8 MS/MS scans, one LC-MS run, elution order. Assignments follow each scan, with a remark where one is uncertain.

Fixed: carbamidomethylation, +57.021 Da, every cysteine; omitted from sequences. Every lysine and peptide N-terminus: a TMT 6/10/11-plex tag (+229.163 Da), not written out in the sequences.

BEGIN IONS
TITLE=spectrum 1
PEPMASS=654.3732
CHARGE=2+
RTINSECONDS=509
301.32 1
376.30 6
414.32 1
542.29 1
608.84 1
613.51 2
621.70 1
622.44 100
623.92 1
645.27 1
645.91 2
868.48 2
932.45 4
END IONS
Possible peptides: {"AIQAM[Oxidation]GDK": "probable, 90%"}
Theoretical neutral mass: 1306.7321 Da
Source protein: Propionyl-CoA carboxylase alpha chain, mitochondrial (PCCA, P05165)
Specificity: one end was not made by the enzyme
Residues whose order the peaks leave open: A1-I2, Q3-A4, M5-D7
Ion assignments: y1 at 376.30 | b2 at 414.32 | b4 at 613.51 | b7 at 932.45

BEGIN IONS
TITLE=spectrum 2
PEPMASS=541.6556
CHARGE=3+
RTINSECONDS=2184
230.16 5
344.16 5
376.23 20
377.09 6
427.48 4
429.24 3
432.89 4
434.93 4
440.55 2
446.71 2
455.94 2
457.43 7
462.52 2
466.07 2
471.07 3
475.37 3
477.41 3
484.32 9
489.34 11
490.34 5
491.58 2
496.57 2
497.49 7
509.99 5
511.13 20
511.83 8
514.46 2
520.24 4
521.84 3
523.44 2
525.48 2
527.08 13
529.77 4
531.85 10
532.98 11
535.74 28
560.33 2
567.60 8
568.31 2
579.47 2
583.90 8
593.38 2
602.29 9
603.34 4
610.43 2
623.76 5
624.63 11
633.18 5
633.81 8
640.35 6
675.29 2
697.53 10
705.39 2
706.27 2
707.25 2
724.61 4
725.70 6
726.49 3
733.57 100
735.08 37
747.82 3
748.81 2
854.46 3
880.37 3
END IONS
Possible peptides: {"NIPQSTEILK and a sodium ion in place of a proton (+21.982 Da), position not fixed by the fragments": "probable, 90%"}
Source protein: Proteasome assembly chaperone 1 (PSMG1, O95456)
Ion assignments: b1 at 344.16 | y1 at 376.23 | y1 isotope at 377.09 | a2 at 429.24 | y2 at 489.34 | y2 isotope at 490.34 | b7 2+ at 511.13 | y8 2+ at 583.90 | y3 at 602.29 | y3 isotope at 603.34 | b9 2+ at 624.63 | y9 2+ at 640.35 | y5 at 854.46

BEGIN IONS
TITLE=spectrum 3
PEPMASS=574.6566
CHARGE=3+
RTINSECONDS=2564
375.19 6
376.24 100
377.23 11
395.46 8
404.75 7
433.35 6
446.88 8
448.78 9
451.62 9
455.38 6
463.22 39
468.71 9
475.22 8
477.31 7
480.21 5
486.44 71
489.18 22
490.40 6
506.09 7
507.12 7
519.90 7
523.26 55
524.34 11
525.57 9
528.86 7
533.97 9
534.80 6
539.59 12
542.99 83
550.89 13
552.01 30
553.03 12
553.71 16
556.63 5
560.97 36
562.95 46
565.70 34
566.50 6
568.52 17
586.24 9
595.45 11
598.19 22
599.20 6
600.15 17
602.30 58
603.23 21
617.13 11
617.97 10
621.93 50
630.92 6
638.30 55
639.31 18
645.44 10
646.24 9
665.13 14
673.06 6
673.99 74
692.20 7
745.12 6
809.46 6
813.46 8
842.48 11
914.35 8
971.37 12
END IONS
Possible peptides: {"DSGLPSQGLN[Deamidated]FK": "secure, 98%"}
Theoretical neutral mass: 1720.9401 Da
Source protein: Disks large homolog 1 (DLG1, Q12959)
Residues whose order the peaks leave open: D1-G3, P5-S6
Ion assignments: y1 at 376.24 | y1 isotope at 377.23 | y5 2+ at 404.75 | b7-H2O 2+ at 448.78 | y6 2+ at 468.71 | b8-H2O 2+ at 477.31 | b8 2+ at 486.44 | b3 at 489.18 | y2 at 523.26 | y2 isotope at 524.34 | b9-H2O 2+ at 533.97 | b9 2+ at 542.99 | y8 2+ at 560.97 | b10 2+ at 600.15 | b4 at 602.30 | b4 isotope at 603.23 | y3 at 638.30 | y3 isotope at 639.31 | b11 2+ at 673.99 | b7 at 914.35 | b8 at 971.37

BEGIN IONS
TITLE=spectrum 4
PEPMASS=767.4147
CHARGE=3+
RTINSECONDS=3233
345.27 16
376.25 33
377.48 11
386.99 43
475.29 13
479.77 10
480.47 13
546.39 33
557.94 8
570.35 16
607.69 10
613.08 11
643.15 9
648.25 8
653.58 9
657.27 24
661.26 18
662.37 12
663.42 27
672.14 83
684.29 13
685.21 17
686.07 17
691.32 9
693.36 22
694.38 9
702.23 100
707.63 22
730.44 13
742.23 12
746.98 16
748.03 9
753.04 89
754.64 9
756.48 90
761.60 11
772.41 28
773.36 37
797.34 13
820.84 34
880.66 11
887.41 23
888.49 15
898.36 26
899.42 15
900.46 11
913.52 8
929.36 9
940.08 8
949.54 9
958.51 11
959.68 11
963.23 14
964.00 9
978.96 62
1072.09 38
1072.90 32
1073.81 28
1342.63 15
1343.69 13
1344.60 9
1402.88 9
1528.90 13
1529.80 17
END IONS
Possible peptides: {"DGPNALTPPPTTPEWVK with a sodium ion in place of a proton (+21.982 Da); the site is not settled": "probable, 90%"}
Ion assignments: b1 at 345.27 | y1 at 376.25 | y2 at 475.29 | b9 2+ at 546.39 | b4 at 613.08 | y9 2+ at 653.58 | y3 at 661.26 | b5 at 684.29 | y10 2+ at 702.23 | precursor-H2O 3+ at 761.60 | b6 at 797.34 | b14 2+ at 820.84 | b7 at 898.36 | b7 isotope at 899.42 | b15 2+ at 913.52 | b16 2+ at 963.23 | y16 2+ at 978.96 | y10 at 1402.88

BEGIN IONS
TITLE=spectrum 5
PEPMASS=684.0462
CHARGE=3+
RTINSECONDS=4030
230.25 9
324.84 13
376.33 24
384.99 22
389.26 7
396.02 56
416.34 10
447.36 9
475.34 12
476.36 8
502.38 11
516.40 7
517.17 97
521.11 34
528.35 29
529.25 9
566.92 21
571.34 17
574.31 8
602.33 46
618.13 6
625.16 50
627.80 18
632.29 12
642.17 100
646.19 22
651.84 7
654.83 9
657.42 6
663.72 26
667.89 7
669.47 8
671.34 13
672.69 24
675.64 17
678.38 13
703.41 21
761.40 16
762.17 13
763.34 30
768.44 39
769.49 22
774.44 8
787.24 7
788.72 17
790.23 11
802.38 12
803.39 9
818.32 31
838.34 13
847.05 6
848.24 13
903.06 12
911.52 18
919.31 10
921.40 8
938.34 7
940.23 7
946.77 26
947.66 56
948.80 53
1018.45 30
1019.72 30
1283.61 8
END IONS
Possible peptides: {"WIGSETDLEPPVVK plus a sodium ion in place of a proton (+21.982 Da), site not determined": "probable, 90%"}
Source protein: Protein phosphatase 1 regulatory subunit 12A (PPP1R12A, O14974)
Ion assignments: y1 at 376.33 | y5 2+ at 384.99 | b1 at 416.34 | y2 at 475.34 | y7 2+ at 517.17 | y9 2+ at 625.16 | b9 2+ at 642.17 | y4 at 671.34 | precursor-H2O 3+ at 678.38 | y12 2+ at 761.40 | y5 at 768.44 | y5 isotope at 769.49 | a5 at 774.44 | b12 2+ at 788.72 | b5 at 802.38 | y13 2+ at 818.32 | b13 2+ at 838.34 | y6 at 919.31 | b7 at 1018.45

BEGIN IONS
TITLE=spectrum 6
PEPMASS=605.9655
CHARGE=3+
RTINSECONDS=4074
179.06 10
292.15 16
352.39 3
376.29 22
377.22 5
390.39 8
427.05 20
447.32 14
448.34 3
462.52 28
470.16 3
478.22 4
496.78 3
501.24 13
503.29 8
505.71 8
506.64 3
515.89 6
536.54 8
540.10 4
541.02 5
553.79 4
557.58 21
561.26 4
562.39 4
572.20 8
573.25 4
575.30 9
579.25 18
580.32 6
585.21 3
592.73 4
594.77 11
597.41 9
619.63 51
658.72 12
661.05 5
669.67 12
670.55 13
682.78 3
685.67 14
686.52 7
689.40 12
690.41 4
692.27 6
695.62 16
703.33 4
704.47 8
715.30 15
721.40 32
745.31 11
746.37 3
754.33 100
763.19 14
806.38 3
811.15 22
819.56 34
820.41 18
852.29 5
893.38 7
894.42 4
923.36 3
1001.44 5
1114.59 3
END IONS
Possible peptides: {"EMAQYASNITSVLC": "probable, 90%"}
Theoretical neutral mass: 1814.8746 Da
Source protein: Acetyl-CoA carboxylase 1 (ACACA, Q13085)
Specificity: one end was not made by the enzyme
Residues whose order the peaks leave open: E1-Q4, S11-V12
Ion assignments: y1 at 179.06 | y2 at 292.15 | y4 at 478.22 | b7-H2O 2+ at 496.78 | b7 2+ at 505.71 | b8-H2O 2+ at 553.79 | y5 at 579.25 | y5 isotope at 580.32 | b9 2+ at 619.63 | b10 2+ at 669.67 | b4 at 689.40 | b4 isotope at 690.41 | y6 at 692.27 | b11-H2O 2+ at 704.47 | b12-H2O 2+ at 754.33 | b12 2+ at 763.19 | y7 at 806.38 | b13 2+ at 819.56 | b5 at 852.29 | y8 at 893.38 | y8 isotope at 894.42 | b6 at 923.36

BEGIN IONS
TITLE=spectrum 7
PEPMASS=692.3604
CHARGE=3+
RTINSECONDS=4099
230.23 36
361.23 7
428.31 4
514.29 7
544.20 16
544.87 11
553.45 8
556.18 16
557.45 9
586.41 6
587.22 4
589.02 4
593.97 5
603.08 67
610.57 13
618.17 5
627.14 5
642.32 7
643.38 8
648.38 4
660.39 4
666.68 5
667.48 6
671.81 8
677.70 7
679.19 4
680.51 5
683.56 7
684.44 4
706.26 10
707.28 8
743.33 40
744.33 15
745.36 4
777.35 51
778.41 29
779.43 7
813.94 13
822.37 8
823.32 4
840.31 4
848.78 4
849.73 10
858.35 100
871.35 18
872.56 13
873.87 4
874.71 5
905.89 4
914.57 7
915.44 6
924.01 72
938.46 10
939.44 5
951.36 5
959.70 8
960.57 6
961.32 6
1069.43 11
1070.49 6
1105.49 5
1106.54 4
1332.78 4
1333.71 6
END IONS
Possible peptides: {"ESFLAPSSGVQPTLAMPN": "secure, 99%"}
Theoretical neutral mass: 2074.0608 Da
Source protein: Desmoglein-2 (DSG2, Q14126)
Specificity: one end was not made by the enzyme
Residues whose order the peaks leave open: E1-A5, P6-S7, S8-G9, P12-L14, P17-N18
Ion assignments: y2 at 230.23 | y3 at 361.23 | b9-H2O 2+ at 544.20 | b9 2+ at 553.45 | b10 2+ at 603.08 | b4 or b12-H2O 2+ at 706.26 | y7 at 743.33 | y7 isotope at 744.33 | b5 at 777.35 | b5 isotope at 778.41 | b14-H2O 2+ or b14-NH3 2+ at 813.94 | b14 2+ at 822.37 | b15 2+ at 858.35 | y8 at 871.35 | b7 at 961.32 | b9 at 1105.49

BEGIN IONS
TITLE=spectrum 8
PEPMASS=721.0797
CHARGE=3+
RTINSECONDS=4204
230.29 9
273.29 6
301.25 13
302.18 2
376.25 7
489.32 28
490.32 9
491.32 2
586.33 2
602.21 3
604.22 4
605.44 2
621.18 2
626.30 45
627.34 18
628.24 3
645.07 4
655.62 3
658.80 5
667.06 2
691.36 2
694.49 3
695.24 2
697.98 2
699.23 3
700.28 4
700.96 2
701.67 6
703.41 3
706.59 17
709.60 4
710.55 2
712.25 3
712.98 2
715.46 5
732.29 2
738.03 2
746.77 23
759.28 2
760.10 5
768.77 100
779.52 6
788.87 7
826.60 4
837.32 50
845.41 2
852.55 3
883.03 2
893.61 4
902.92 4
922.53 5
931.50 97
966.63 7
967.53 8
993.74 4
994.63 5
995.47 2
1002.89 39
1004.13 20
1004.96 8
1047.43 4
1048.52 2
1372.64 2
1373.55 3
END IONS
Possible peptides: no confident match

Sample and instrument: Sample origin: Homo sapiens. Sample conditions: material: cells (streptavidin-enriched proximity-labeled proteins); genotype: doxycycline-inducible AT1R-APEX overexpression; extract: biotin-streptavidin enrichment; method: TMT multiplexed labeling, Orbitrap. Protein digestion was performed with trypsin. Fragmentation by CID. Fragment masses are of low resolution, good to about 0.5 m/z.